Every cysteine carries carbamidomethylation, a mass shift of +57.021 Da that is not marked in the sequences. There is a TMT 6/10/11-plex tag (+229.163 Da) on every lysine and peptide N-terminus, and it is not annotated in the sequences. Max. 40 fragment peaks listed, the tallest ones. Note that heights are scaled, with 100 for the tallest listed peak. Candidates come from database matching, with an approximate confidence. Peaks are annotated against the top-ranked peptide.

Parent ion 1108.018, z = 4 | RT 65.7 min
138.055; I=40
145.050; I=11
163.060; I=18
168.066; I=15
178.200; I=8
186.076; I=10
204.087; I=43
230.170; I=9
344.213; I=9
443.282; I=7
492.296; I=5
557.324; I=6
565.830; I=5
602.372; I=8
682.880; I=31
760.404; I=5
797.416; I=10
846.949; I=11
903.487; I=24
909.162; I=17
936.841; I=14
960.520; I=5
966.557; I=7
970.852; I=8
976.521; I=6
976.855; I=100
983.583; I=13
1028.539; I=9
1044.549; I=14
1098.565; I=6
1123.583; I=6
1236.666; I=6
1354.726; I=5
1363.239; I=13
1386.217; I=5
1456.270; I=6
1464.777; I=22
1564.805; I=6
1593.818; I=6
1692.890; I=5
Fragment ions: none
Peptide: unassigned
Observed mass: 4428.043 Da

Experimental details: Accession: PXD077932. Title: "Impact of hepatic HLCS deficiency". The sample was taken from Mus musculus. Sample details: run type: fraction series; material: liver; genotype: Hlcs floxed; time: 24 h fasted; tmt mix: eGFP-injected control and iCre-injected Hlcs liver knockout; fraction: 10. Proteins were digested with trypsin. Mass spectrometer Orbitrap Fusion Lumos, fragmentation HCD.